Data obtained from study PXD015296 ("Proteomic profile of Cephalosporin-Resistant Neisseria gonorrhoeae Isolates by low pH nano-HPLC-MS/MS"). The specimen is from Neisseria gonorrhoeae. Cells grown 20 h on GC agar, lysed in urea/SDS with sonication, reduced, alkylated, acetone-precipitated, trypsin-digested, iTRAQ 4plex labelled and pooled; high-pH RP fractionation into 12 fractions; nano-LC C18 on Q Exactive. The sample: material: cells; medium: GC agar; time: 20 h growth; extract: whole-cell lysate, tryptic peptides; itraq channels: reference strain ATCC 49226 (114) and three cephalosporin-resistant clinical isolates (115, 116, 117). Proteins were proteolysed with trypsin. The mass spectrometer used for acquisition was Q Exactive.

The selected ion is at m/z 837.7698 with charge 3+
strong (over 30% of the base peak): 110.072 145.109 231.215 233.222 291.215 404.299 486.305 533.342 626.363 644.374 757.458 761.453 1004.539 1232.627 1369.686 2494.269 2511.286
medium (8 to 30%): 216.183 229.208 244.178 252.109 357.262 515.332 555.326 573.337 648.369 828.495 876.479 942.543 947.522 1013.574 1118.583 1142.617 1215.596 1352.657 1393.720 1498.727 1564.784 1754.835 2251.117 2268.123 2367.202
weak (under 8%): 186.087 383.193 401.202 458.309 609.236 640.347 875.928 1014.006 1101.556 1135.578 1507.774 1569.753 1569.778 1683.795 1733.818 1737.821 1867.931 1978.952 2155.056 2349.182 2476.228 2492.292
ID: [+144.1021]-VLESAIANAEHNNGADIDELK[+144.1021] (prob. 99%)
Modified residues: an iTRAQ 4-plex tag on the N-terminus and an iTRAQ 4-plex tag on K21
Molecular formula: C101[13C]6H175N29[15N]2O38
Calculated mass: 2510.2856 Da
Explained intensity: 84%
Bonds covered: 20 of 20
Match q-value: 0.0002
From protein: Large ribosomal subunit protein uL22 (rplV, Q5F5T2)
Protein positions: 50-70
Protein's organism: Neisseria gonorrhoeae
Observed mass: 2510.288 Da
Order not fixed by the main ion series: none
Peaks accounted for:
- Imm-H, 110.072
- intact tag, 145.109
- AN internal, 186.087
- a1, 216.183
- b1, 244.178
- HN internal, 252.109
- y1, 291.215
- b2, 357.262
- LESA internal, 401.202
- y2, 404.299
- a3, 458.309
- b3, 486.305
- y3-H2O, 515.332
- y3, 533.342
- b4-H2O, 555.326
- b4, 573.337
- b5-H2O, 626.363
- b11++, 640.347
- b5, 644.374
- y4, 648.369
- b6, 757.458
- y5, 761.453
- b7, 828.495
- b16++, 875.928
- y6, 876.479
- b8, 942.543
- y7, 947.522
- y8, 1004.539
- b9, 1013.574
- y9-NH3, 1101.556
- y9, 1118.583
- b10, 1142.617
- y10-NH3, 1215.596
- y10, 1232.627
- y11-NH3, 1352.657
- y11, 1369.686
- b12, 1393.720
- y12, 1498.727
- b13, 1507.774
- b14, 1564.784
- y13, 1569.753
- y14, 1683.795
- b16-NH3, 1733.818
- y15-NH3, 1737.821
- y15, 1754.835
- y16, 1867.931
- b18, 1978.952
- y19, 2155.056
- y20-NH3, 2251.117
- y20, 2268.123
- p, 2511.286